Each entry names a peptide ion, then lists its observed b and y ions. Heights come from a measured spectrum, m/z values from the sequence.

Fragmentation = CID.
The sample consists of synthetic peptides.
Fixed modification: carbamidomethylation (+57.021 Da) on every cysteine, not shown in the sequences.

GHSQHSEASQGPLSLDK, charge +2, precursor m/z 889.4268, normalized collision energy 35
262.140 : 4 y2
282.120 : 4 b3
375.224 : 14 y3
410.178 : 8 b4
417.678 : 2 b8^2
429.240 : 4 y8^2
461.194 : 2 b9^2
462.256 : 29 y4
472.756 : 8 y9^2
508.275 : 1 y10^2
525.223 : 1 b10^2
547.237 : 24 b5
553.734 : 12 b11^2
572.796 : 2 y11^2
575.340 : 5 y5
602.260 : 5 b12^2
616.312 : 11 y12^2
634.269 : 7 b6
658.803 : 11 b13^2
672.393 : 25 y6
684.841 : 19 y13^2
702.319 : 19 b14^2
729.414 : 61 y7
748.871 : 8 y14^2
758.861 : 21 b15^2
763.312 : 27 b7
792.387 : 94 y15^2
816.374 : 100 b16^2
834.349 : 46 b8
857.473 : 38 y8
921.381 : 17 b9
944.505 : 48 y9
1015.542 : 46 y10
1049.439 : 49 b10
1106.461 : 33 b11
1144.584 : 22 y11
1203.514 : 1 b12
1231.616 : 81 y12
1316.598 : 21 b13
1368.675 : 31 y13
1403.630 : 15 b14
1496.734 : 11 y14
1516.714 : 10 b15
1583.766 : 8 y15
1631.741 : 11 b16

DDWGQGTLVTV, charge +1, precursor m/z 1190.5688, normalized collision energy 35
417.140 : 1 b3
474.162 : 1 b4
532.334 : 1 y5
589.356 : 1 y6
602.221 : 1 b5
659.242 : 1 b6
717.414 : 3 y7
760.290 : 8 b7
774.436 : 4 y8
873.374 : 23 b8
960.515 : 2 y9
972.442 : 100 b9
1073.490 : 32 b10
1075.542 : 1 y10

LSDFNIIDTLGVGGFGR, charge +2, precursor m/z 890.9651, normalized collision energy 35
316.150 : 1 b3
379.209 : 3 y3
432.240 : 1 y9^2
436.230 : 12 y4
463.219 : 2 b4
493.252 : 69 y5
577.262 : 8 b5
592.320 : 21 y6
649.342 : 83 y7
690.346 : 29 b6
733.394 : 2 y14^2
762.426 : 20 y8
790.907 : 1 y15^2
803.430 : 20 b7
834.423 : 1 y16^2
863.473 : 27 y9
918.457 : 10 b8
978.500 : 74 y10
1019.504 : 12 b9
1091.584 : 100 y11
1132.589 : 22 b10
1189.610 : 8 b11
1204.668 : 17 y12
1288.678 : 30 b12
1318.711 : 14 y13
1345.700 : 6 b13
1402.721 : 2 b14
1465.780 : 2 y14
1549.790 : 4 b15
1580.807 : 1 y15
1606.811 : 2 b16
1667.839 : 1 y16

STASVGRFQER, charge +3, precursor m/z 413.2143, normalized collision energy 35
175.119 : 2 y1
189.087 : 9 b2
216.614 : 1 y3^2
260.124 : 1 b3
290.148 : 1 y4^2
304.162 : 1 y2
330.177 : 1 b7^2
347.156 : 1 b4
368.198 : 1 y5^2
396.709 : 11 y6^2
403.711 : 3 b8^2
432.220 : 1 y3
446.225 : 7 b5
446.243 : 7 y7^2
467.741 : 1 b9^2
489.759 : 32 y8^2
503.246 : 1 b6
525.278 : 100 y9^2
532.262 : 1 b10^2
575.802 : 2 y10^2
579.289 : 1 y4
659.347 : 1 b7
735.390 : 1 y5
806.416 : 1 b8
891.480 : 1 y7
1063.517 : 1 b10

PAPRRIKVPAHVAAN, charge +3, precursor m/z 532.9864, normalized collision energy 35
169.097 : 1 b2
204.098 : 8 y2
256.135 : 1 y5^2
266.150 : 1 b3
275.135 : 6 y3
289.680 : 4 b5^2
291.653 : 1 y6^2
340.180 : 2 y7^2
346.222 : 12 b6^2
374.203 : 9 y4
389.714 : 14 y8^2
410.269 : 7 b7^2
422.251 : 5 b4
453.761 : 6 y9^2
459.803 : 21 b8^2
508.330 : 7 b9^2
510.303 : 7 y10^2
511.262 : 51 y5
543.848 : 5 b10^2
578.352 : 2 b5
582.299 : 8 y6
588.354 : 2 y11^2
612.378 : 92 b11^2
661.912 : 100 b12^2
666.405 : 7 y12^2
679.352 : 4 y7
691.436 : 15 b6
697.431 : 65 b13^2
732.949 : 81 b14^2
750.450 : 4 y14^2
778.421 : 8 y8
819.531 : 3 b7
906.516 : 2 y9
918.600 : 3 b8
1019.600 : 1 y10
1175.701 : 1 y11

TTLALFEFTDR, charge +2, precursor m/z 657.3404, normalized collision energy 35
203.103 : 2 b2
290.146 : 8 y2
316.187 : 5 b3
334.156 : 1 y5^2
387.224 : 13 b4
391.194 : 12 y3
407.690 : 1 y6^2
464.232 : 14 y7^2
499.751 : 1 y8^2
500.308 : 19 b5
538.262 : 29 y4
556.293 : 23 y9^2
606.817 : 1 y10^2
647.376 : 11 b6
667.305 : 35 y5
776.419 : 10 b7
814.373 : 100 y6
923.487 : 5 b8
927.457 : 39 y7
998.494 : 24 y8
1024.535 : 6 b9
1111.578 : 15 y9
1139.562 : 2 b10
1212.626 : 1 y10